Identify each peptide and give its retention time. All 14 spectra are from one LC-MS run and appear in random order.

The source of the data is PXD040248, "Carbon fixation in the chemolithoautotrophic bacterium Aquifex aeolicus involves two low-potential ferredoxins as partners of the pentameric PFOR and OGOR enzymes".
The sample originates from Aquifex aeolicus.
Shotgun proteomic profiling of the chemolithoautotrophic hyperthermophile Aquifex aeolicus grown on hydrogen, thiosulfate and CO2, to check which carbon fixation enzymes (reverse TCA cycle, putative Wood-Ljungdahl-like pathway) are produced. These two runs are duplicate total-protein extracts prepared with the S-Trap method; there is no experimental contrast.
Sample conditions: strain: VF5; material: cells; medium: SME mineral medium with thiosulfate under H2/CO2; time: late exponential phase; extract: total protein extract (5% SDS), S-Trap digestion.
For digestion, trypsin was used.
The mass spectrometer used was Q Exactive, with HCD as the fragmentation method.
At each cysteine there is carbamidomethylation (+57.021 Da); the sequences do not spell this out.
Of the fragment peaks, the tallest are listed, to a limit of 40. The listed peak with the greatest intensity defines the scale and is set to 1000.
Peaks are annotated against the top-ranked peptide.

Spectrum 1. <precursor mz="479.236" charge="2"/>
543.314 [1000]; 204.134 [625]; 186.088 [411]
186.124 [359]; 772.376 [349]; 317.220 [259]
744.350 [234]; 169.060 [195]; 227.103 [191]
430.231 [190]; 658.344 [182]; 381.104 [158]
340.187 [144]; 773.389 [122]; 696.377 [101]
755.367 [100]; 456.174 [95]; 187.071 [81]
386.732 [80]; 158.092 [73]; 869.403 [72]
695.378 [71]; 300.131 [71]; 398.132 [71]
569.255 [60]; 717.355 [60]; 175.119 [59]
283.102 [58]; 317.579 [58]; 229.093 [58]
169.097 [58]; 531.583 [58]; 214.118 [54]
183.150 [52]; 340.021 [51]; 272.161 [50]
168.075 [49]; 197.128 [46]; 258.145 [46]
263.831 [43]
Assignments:
204.13,y2
317.22,y3
543.31,y5
272.16,y5++
658.34,y6
772.38,y7
186.09,b2
300.13,b3
186.12,y2-H2O
869.40,y8-NH3
168.08,b2-H2O
169.06,b2-NH3
283.10,b3-NH3
398.13,b4-NH3
158.09,a2
227.10,int PE
229.09,int NN
340.19,int PEI
456.17,int NDPE
Peptide call: ANNDPEIGK
Reliability: confident
Runners-up: n/a
RT (min): 19.5

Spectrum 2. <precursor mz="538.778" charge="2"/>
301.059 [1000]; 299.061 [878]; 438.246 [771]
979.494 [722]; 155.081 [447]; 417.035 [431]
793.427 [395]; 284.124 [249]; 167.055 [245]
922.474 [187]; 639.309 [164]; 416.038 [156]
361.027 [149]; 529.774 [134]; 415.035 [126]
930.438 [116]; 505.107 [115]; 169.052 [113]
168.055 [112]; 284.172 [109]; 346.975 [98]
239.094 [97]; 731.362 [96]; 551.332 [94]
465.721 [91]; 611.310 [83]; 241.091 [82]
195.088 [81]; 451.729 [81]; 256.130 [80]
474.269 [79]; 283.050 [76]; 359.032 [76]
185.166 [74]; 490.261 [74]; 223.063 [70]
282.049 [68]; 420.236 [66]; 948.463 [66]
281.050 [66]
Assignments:
284.17,y2
438.25,y4
551.33,y5
793.43,y8
922.47,y9
979.49,y10
155.08,b2
284.12,b3
639.31,b7
930.44,b10
465.72,b10++
420.24,y4-H2O
256.13,a3
611.31,a7
529.77,precursor-H2O++
195.09,int GH
Peptide call: PGEGGQLPGHK
Reliability: confident
Runners-up: n/a
RT (min): 19.5

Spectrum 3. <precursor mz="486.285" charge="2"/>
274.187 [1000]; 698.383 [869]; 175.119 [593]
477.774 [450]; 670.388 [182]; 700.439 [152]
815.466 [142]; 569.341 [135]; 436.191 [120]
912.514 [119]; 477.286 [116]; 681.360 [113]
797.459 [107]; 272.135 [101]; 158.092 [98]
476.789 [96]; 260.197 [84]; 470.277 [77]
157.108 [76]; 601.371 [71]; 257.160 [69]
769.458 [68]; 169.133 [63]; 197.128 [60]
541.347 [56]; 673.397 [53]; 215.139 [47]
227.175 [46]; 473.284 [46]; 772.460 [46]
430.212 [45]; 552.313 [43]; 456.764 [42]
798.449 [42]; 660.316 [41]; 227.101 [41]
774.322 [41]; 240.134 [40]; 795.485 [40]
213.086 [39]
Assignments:
175.12,y1
274.19,y2
601.37,y5
700.44,y6
815.47,y7
272.14,b2
470.28,b4
569.34,b5
698.38,b6
797.46,b7
157.11,y1-H2O
158.09,y1-NH3
257.16,y2-NH3
798.45,y7-NH3
552.31,b5-NH3
681.36,b6-NH3
541.35,a5
670.39,a6
769.46,a7
477.29,precursor-H2O++
477.77,precursor-NH3++
Peptide call: RDVVVEVR
Reliability: confident
Runners-up: n/a
RT (min): 37.9

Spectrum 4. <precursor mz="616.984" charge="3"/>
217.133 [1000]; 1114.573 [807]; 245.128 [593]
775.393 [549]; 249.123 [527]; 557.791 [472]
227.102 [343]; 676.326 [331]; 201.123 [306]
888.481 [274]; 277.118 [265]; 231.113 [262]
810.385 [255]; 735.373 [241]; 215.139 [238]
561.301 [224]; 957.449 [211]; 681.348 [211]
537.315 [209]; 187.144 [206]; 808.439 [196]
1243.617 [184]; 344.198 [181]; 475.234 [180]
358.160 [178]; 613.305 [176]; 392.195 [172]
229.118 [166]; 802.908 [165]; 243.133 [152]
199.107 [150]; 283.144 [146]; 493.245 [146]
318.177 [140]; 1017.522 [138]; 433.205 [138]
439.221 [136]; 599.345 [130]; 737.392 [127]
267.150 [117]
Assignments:
318.18,y3
433.21,y4
561.30,y5
676.33,y6
775.39,y7
888.48,y8
1017.52,y9
1114.57,y10
557.79,y10++
1243.62,y11
802.91,y14++
245.13,b2
392.20,b3
493.25,b4
735.37,b6
613.31,y11-H2O++
475.23,b4-H2O
217.13,a2
187.14,int TI-CO
199.11,int EP-CO
215.14,int TI
227.10,int EP
231.11,int FT-H2O
243.13,int IE
249.12,int FT
Peptide call: PFFTIEPEIVDKDGNK
Reliability: confident
Runners-up: n/a
RT (min): 121.0

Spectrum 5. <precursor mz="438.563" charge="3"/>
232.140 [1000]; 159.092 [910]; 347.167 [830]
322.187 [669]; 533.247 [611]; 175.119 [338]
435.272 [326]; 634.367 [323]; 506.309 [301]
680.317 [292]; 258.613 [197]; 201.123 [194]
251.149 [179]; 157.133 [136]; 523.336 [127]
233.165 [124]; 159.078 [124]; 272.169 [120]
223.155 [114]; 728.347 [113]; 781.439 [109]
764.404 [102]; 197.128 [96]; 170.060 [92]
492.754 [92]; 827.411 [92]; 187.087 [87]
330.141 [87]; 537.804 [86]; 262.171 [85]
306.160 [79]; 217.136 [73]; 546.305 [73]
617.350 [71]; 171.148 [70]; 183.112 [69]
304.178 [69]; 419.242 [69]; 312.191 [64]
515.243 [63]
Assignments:
175.12,y1
232.14,y2
347.17,y3
533.25,y4
680.32,y5
322.19,b3
435.27,b4
506.31,b5
634.37,b6
781.44,b7
330.14,y3-NH3
258.61,y4-NH3++
304.18,b3-H2O
764.40,b7-NH3
157.13,a2
223.16,int IH-CO
251.15,int IH
159.09,immonium W
Peptide call: AIHIAQFWDGR
Reliability: confident
Runners-up: n/a
RT (min): 108.1

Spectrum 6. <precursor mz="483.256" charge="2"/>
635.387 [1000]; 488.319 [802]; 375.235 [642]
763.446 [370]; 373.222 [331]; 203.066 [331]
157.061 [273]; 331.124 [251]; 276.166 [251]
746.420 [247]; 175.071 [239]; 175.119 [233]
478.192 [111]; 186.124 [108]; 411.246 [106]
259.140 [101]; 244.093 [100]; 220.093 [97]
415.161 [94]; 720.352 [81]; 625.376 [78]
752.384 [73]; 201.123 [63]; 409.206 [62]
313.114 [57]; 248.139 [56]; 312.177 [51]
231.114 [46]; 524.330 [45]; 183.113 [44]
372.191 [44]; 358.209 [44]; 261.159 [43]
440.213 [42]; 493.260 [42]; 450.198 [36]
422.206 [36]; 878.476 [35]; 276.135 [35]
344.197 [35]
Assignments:
175.12,y1
276.17,y2
375.24,y3
488.32,y4
635.39,y5
763.45,y6
878.48,y7
203.07,b2
331.12,b3
478.19,b4
259.14,y2-NH3
358.21,y3-NH3
746.42,y6-NH3
373.22,y6-H2O++
313.11,b3-H2O
175.07,a2
450.20,a4
183.11,int VT-H2O
201.12,int VT
244.09,int DQ
248.14,int QF-CO
261.16,int FI
276.14,int QF
Peptide call: SDQFIVTR
Reliability: confident
Runners-up: n/a
RT (min): 61.4

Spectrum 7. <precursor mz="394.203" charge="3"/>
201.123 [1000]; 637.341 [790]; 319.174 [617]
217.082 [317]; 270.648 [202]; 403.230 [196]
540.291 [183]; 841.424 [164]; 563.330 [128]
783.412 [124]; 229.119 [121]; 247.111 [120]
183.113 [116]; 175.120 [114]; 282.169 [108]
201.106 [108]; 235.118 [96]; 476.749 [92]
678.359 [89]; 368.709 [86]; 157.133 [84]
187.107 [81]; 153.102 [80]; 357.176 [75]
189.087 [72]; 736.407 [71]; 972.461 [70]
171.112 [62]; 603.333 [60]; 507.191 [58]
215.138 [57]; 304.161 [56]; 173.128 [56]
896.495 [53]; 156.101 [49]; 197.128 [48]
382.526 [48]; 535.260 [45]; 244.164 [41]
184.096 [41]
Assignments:
175.12,y1
304.16,y2
403.23,y3
540.29,y4
270.65,y4++
637.34,y5
319.17,y5++
736.41,y6
368.71,y6++
476.75,y8++
229.12,b2
201.12,a2
189.09,int TD-CO
197.13,int VP
215.14,int LT
217.08,int TD
235.12,int PH
Peptide call: DLTDVPHVER
Reliability: confident
Runners-up: n/a
RT (min): 68.5

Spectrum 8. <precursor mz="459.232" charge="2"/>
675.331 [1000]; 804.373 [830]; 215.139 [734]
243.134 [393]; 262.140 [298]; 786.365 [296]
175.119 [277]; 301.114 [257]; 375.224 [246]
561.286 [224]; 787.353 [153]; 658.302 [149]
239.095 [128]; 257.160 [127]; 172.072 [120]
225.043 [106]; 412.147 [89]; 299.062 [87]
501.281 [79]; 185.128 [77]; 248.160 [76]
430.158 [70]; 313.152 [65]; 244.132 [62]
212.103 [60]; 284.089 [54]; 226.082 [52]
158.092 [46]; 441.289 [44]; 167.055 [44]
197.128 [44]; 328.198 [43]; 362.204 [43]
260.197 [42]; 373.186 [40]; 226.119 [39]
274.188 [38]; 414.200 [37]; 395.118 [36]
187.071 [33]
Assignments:
262.14,y2
375.22,y3
561.29,y5
675.33,y6
804.37,y7
243.13,b2
414.20,b4
244.13,y2-H2O
658.30,y6-NH3
786.37,y7-H2O
787.35,y7-NH3
215.14,a2
172.07,int NG
187.07,int GE
301.11,int ENG
430.16,int ENGE
Peptide call: IENGEIDK
Reliability: confident
Runners-up: n/a
RT (min): 23.1

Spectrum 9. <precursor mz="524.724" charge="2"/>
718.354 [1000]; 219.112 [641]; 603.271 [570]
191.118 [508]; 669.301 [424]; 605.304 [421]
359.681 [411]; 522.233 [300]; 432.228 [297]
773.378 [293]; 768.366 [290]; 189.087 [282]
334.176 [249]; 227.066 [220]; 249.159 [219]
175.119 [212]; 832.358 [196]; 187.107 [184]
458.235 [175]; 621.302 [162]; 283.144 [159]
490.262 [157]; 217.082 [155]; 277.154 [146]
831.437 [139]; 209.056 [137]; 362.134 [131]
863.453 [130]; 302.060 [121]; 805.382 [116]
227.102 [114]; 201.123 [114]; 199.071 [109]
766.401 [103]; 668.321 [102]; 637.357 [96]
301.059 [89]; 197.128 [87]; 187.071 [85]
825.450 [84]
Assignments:
175.12,y1
522.23,y4
669.30,y5
832.36,y6
217.08,b2
458.24,y4-CH4SO
605.30,y5-CH4SO
768.37,y6-CH4SO
199.07,b2-H2O
362.13,b3-H2O
189.09,a2
Peptide call: DTYFEM[+15.9949]AR
Reliability: confident
Runners-up: n/a
RT (min): 76.8

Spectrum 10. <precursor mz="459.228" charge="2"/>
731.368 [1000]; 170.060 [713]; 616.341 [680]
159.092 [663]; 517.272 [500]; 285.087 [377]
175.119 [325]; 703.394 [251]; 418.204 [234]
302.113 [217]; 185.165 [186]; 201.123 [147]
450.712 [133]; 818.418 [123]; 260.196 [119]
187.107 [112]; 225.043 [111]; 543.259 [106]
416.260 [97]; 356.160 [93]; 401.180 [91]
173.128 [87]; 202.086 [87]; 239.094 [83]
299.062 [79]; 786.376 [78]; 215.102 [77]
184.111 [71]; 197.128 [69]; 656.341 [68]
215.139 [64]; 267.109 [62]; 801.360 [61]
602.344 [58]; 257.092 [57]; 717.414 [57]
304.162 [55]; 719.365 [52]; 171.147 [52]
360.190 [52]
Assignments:
175.12,y1
304.16,y2
418.20,y3
517.27,y4
616.34,y5
731.37,y6
302.11,b2
401.18,b3
450.71,precursor-NH3++
187.11,int DV-CO
215.10,int DV
159.09,immonium W
Peptide call: WDVVNER
Reliability: confident
Runners-up: n/a
RT (min): 62.2

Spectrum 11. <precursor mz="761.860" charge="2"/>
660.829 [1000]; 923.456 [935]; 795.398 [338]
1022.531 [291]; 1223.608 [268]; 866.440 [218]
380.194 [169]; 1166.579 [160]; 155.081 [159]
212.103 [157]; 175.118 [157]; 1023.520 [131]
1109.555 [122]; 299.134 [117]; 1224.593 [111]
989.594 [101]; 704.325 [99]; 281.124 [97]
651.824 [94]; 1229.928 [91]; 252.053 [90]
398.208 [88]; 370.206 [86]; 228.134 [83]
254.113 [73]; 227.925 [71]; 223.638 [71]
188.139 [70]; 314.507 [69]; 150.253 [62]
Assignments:
175.12,y1
795.40,y6
866.44,y7
923.46,y8
1022.53,y9
1109.56,y10
1166.58,y11
1223.61,y12
660.83,y13++
651.82,y13-H2O++
155.08,int PG
212.10,int PGG
228.13,int VGA
299.13,int SPGG
Peptide call: DSPGGSVGASQEIYR
Reliability: confident
Runners-up: n/a
RT (min): 71.8

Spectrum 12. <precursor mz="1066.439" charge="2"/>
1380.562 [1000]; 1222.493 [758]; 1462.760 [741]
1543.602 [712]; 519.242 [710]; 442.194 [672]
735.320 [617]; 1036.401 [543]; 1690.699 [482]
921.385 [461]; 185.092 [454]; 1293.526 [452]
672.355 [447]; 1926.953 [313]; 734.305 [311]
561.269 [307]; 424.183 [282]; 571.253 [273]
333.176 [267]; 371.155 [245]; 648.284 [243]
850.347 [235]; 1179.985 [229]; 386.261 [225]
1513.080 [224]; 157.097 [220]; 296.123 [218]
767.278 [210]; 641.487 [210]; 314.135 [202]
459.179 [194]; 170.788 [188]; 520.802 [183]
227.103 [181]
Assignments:
333.18,y3
519.24,y5
648.28,y6
735.32,y7
850.35,y8
921.39,y9
1036.40,y10
1222.49,y11
1293.53,y12
1380.56,y13
1543.60,y14
1690.70,y15
185.09,b2
314.14,b3
371.16,b4
442.19,b5
296.12,b3-H2O
424.18,b5-H2O
571.25,b6-H2O
734.31,b7-H2O
157.10,a2
227.10,int PE
Peptide call: SPEGAFYSAWDADSEGEEGK
Reliability: confident
Runners-up: n/a
RT (min): 121.1

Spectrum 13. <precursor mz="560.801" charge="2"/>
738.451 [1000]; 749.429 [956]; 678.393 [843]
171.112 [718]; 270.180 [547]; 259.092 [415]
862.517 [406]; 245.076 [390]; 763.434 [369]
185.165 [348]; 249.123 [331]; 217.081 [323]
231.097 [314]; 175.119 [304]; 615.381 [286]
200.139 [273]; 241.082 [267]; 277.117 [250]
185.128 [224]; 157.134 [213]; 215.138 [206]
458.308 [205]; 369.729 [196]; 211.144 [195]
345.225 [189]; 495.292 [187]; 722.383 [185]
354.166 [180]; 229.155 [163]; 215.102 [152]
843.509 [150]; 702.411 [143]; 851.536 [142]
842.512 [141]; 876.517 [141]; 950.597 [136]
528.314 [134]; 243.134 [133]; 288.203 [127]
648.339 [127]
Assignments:
175.12,y1
288.20,y2
345.23,y3
458.31,y4
678.39,y6
749.43,y7
862.52,y8
259.09,b2
241.08,b2-H2O
354.17,b3-H2O
231.10,a2
Peptide call: EEIAGYLGLR
Reliability: confident
Runners-up: n/a
RT (min): 111.8

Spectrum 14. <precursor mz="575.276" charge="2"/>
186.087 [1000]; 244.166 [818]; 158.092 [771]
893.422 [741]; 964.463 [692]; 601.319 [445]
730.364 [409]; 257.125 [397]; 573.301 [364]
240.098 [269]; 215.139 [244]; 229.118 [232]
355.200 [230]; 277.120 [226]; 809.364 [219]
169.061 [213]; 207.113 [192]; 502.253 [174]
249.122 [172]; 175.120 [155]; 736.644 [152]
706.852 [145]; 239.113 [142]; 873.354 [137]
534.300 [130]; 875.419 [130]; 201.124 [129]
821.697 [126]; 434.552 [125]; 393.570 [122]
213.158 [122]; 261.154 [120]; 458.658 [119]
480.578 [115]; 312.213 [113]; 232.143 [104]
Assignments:
244.17,y2
502.25,y4
601.32,y5
730.36,y6
893.42,y7
964.46,y8
186.09,b2
257.13,b3
355.20,y3-H2O
875.42,y7-H2O
169.06,b2-NH3
239.11,b3-H2O
240.10,b3-NH3
158.09,a2
201.12,int EV-CO
229.12,int EV
Peptide call: NAAYEVEEPK
Reliability: confident
Runners-up: n/a
RT (min): 50.7